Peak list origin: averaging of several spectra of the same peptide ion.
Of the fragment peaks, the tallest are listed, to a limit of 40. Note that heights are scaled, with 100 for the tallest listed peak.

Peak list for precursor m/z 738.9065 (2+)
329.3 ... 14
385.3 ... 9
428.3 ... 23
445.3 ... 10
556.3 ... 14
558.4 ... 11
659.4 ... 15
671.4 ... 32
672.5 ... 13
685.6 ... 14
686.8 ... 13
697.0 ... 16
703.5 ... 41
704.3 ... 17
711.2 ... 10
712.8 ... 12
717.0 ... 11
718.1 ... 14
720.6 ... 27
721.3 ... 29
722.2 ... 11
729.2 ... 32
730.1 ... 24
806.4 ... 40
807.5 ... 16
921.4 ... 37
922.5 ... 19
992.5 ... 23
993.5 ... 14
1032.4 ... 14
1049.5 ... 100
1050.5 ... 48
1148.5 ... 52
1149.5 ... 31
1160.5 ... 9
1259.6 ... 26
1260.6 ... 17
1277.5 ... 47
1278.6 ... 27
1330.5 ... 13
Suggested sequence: AKEVGADFTIQVAK
Probability correct: 99%
Not ruled out: none in contention
Formula: C66H109N17O21 | Theoretical neutral mass: 1475.7984 Da | Matched intensity: 73% | Cleavages seen: 13 of 13 | Protein's organism: Rattus norvegicus
Fragment matches: 329.3 b3, 428.3 b4, 445.3 y4, 556.3 b6, 558.4 y5, 659.4 y6, 671.4 b7, 672.5 b7+i, 703.5 y13²⁺, 806.4 y7, 807.5 y7+i, 921.4 y8, 922.5 y8+i, 992.5 y9, 993.5 y9+i, 1032.4 b10, 1049.5 y10, 1050.5 y10+i, 1148.5 y11, 1149.5 y11+i, 1160.5 b11, 1259.6 b12, 1277.5 y12, 1278.6 y12+i, 1330.5 b13

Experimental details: Source species: Rattus norvegicus. Fragmentation: CID. Fragments were measured at unit resolution, so match them within 0.5 m/z.